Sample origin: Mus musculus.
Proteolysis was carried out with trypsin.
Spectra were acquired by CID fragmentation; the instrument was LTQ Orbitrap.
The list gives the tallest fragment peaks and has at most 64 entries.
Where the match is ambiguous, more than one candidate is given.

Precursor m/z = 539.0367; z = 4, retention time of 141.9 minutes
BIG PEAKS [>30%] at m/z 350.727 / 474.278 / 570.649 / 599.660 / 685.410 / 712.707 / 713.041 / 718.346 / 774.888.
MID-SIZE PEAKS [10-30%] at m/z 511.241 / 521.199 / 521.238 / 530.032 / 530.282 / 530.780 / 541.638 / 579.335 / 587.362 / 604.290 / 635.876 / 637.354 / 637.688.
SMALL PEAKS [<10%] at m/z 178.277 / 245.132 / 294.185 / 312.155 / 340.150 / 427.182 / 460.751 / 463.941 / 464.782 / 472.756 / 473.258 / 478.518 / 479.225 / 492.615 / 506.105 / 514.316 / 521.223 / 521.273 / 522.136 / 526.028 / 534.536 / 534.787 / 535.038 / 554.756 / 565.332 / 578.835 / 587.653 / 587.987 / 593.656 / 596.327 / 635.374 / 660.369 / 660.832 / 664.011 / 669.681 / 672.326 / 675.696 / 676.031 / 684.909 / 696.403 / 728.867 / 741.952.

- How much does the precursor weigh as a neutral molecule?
  The m/z less the proton mass (1.00728), all multiplied by 4, is 2152.118 Da.

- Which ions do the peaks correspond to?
  474.278	y4+
587.362	y5+
294.185	y5++
350.727	y6++
464.782	y8++
514.316	y9++
578.835	y10++
660.369	y11++
492.615	y12+++
541.638	y13+++
570.649	y14+++
599.660	y15+++
637.354	y16+++
675.696	y17+++
669.681	b17+++
340.150	b3-NH3+
427.182	b4-NH3+
554.756	b9-H2O++
604.290	b10-H2O++
660.832	b11-H2O++
718.346	b12-H2O++
774.888	b13-H2O++
534.536	prec-H2O++++
534.787	prec-NH3++++
535.038	prec-NH3++++ iso1
637.688	y16+++ iso1
676.031	y17+++ iso1

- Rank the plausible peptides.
    QDISSFRYEVLDLLGNRK 0.99

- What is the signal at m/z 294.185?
  For m/z 294.185, the assignment is y5++: the last 5 residues (LGNRK), charge 2+.

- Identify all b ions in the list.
  b17.